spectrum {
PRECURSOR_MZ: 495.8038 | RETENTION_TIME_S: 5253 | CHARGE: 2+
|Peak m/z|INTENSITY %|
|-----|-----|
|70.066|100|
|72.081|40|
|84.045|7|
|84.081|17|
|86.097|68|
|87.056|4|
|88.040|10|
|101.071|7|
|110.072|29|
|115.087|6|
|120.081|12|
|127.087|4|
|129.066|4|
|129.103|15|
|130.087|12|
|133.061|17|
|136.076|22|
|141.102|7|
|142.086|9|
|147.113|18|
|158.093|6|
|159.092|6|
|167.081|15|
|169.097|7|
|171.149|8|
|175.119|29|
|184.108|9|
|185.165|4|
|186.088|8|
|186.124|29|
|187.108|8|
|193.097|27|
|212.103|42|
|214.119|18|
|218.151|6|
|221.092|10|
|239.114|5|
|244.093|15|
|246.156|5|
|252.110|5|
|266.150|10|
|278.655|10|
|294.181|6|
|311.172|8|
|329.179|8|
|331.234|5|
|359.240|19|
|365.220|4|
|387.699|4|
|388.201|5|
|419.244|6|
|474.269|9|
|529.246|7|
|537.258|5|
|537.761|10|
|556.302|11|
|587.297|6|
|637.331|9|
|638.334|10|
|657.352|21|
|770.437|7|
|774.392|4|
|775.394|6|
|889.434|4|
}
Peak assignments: 72.081 Imm-V, 84.081 Imm-K-NH3, 86.097 Imm-L/I, 120.081 Imm-F, 129.103 y1-H2O, 130.087 y1-NH3, 147.113 y1, 294.181 y2
Top hit: K(+58.01)AVIGGIFK
Posterior probability: 30%
Other contenders: something else (prob. 70%)
Measured neutral mass: 989.593 Da

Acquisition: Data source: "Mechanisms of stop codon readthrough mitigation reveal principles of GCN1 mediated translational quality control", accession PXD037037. Species listed for the study: Caenorhabditis elegans and Homo sapiens. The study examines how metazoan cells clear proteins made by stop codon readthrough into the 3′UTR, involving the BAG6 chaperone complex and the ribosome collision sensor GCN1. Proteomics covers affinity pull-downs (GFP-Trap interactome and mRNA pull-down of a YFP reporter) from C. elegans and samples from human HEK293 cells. Enzyme: trypsin. Which instrument and fragmentation? Q Exactive HF and HCD.